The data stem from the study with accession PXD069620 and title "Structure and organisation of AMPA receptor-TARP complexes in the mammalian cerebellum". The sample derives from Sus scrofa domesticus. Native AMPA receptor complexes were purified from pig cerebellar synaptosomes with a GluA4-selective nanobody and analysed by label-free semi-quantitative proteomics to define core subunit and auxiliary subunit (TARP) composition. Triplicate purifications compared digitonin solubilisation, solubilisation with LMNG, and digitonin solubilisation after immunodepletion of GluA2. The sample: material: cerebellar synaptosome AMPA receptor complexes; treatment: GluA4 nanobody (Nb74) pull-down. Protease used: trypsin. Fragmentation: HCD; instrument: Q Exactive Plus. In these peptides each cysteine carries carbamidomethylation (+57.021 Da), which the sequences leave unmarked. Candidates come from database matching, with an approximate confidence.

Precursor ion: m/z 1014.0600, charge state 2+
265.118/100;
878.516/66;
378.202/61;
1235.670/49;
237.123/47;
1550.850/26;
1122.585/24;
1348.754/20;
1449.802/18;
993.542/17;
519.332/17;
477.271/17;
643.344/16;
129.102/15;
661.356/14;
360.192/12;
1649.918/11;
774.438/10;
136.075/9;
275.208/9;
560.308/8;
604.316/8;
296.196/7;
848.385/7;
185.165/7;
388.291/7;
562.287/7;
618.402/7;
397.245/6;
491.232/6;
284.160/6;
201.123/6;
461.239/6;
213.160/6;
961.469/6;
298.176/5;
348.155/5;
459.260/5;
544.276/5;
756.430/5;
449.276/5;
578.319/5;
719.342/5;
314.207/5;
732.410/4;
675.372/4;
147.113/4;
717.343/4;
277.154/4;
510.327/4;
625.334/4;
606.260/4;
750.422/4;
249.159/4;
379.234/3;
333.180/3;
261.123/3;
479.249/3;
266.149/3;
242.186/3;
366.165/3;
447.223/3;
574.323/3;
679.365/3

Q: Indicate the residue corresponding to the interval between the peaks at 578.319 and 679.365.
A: gap=101.046; residue=threonine (T); residue mass=101.048

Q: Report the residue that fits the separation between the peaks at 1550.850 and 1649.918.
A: For a gap of 99.068, the match is valine (V), with residue mass 99.068.

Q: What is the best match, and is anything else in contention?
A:
1. TYIVTTILEDPYVMLKK - confident, 99%

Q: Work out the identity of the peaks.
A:
y1-H2O	129.102
imm Y	136.075
y1	147.113
internal IV-CO	185.165
internal VT	201.123
internal IV	213.160
a2	237.123
internal LK	242.186
internal YI-CO	249.159
internal PY	261.123
b2	265.118
y2	275.208
internal YI	277.154
internal IVT-H2O	296.196
internal IVT	314.207
b3-H2O	360.192
b3	378.202
y3	388.291
a4	449.276
b4-H2O	459.260
b4	477.271
internal PYVM	491.232
y4	519.332
b5-H2O	560.308
b5	578.319
internal PYVML	604.316
y5	618.402
b6-H2O	661.356
b6	679.365
internal PYVMLK	732.410
b7-H2O	774.438
y7	878.516
y8	993.542
y9	1122.585
y10	1235.670
y11	1348.754
y12	1449.802
y13	1550.850
y14	1649.918

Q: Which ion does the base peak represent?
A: That peak, m/z 265.118, is b2: the first 2 residues (TY), charge 1+.

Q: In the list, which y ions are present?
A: y1, y2, y3, y4, y5, y7, y8, y9, y10, y11, y12, y13 and y14.

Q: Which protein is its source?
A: Glutamate receptor (GRIA1, A0A8D1UTC3), residues 408 to 424; the same sequence is also encoded elsewhere (other genes: 3).

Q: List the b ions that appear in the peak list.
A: b2, b3, b4, b5 and b6.